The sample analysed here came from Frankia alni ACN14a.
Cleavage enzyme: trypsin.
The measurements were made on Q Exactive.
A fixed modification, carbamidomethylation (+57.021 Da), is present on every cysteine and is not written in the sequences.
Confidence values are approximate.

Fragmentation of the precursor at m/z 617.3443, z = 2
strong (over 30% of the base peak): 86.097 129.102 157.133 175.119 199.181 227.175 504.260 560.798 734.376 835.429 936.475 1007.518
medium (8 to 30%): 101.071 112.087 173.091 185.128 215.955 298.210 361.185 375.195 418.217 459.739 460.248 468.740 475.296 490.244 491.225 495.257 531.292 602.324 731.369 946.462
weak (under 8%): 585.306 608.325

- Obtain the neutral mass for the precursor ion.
  Multiplying (m/z − 1.00728) by 2 gives a neutral mass of 1232.674 Da.

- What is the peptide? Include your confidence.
  LLATTGSDKTAR
ID confidence: secure
Other candidates: none in contention

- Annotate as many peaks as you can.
  86.097  imm L/I
112.087  imm R-NH3
157.133  LA-CO internal
173.091  AT internal
175.119  y1+
185.128  LA internal
199.181  a2+
227.175  b2+
298.210  b3+
418.217  y8++
459.739  y9-H2O++
468.740  y9++
475.296  y4+
495.257  y10-H2O++
504.260  y10++
560.798  y11++
734.376  y7+
835.429  y8+
936.475  y9+
1007.518  y10+

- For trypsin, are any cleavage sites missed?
  1, on the C-terminal side of K9.